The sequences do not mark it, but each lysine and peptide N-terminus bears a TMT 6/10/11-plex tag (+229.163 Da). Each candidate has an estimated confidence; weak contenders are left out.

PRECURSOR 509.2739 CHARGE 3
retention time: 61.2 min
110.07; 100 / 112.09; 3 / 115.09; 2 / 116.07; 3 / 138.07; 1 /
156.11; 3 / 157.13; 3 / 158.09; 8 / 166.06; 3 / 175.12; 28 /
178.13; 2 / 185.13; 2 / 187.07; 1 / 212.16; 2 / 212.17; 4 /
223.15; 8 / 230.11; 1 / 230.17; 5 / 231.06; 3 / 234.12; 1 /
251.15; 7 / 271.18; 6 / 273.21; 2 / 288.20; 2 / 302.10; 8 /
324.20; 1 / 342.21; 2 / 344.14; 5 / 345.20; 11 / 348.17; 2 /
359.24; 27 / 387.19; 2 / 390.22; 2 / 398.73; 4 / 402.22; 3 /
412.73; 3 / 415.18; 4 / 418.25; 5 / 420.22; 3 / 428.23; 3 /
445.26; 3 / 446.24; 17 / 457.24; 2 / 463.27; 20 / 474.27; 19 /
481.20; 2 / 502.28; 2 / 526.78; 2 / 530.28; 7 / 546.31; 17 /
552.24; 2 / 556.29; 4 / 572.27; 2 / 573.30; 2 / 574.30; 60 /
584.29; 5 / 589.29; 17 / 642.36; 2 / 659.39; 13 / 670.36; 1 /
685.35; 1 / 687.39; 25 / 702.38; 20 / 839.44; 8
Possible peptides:
1) DTQLHLDDALR (prob. 99%)
PTMs: only the fixed ones
Chemical formula: C62[13C]4H109N18[15N]O22
Precursor mass error: -6.6 ppm
Matched intensity: 86%
Bonds covered: 10 of 10
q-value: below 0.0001
Observed mass: 1524.800 Da
Residues the ladder does not order: none
Fragment matches:
m/z 175.12: y1
m/z 288.20: y2
m/z 359.24: y3
m/z 474.27: y4
m/z 589.29: y5
m/z 702.38: y6
m/z 839.44: y7
m/z 420.22: y7(2+)
m/z 345.20: b1
m/z 446.24: b2
m/z 574.30: b3
m/z 687.39: b4
m/z 412.73: b5(2+)
m/z 526.78: b7(2+)
m/z 584.29: b8(2+)
m/z 158.09: y1-NH3
m/z 271.18: y2-NH3
m/z 342.21: y3-NH3
m/z 457.24: y4-NH3
m/z 572.27: y5-NH3
m/z 685.35: y6-NH3
m/z 428.23: b2-H2O
m/z 556.29: b3-H2O
m/z 670.36: b4-NH3
m/z 418.25: a2
m/z 546.31: a3
m/z 659.39: a4
m/z 157.13: internal AL-CO
m/z 185.13: internal AL
m/z 187.07: internal DA
m/z 223.15: internal LH-CO
m/z 230.11: internal TQ
m/z 231.06: internal DD
m/z 251.15: internal LH
m/z 302.10: internal DDA
m/z 344.14: internal LDD
m/z 415.18: internal LDDA
m/z 481.20: internal HLDD
m/z 110.07: imm H
m/z 112.09: imm R-NH3
m/z 230.17: whole tag

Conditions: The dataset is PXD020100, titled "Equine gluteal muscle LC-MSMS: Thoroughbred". The biological material was derived from Equus caballus. The sample: strain: Thoroughbred; material: gluteus medius muscle; mixed groups: 5 RER-susceptible and 5 control horses in one TMT11 multiplex. Peptides were generated by digestion with trypsin. The measurements were made on Q Exactive HF.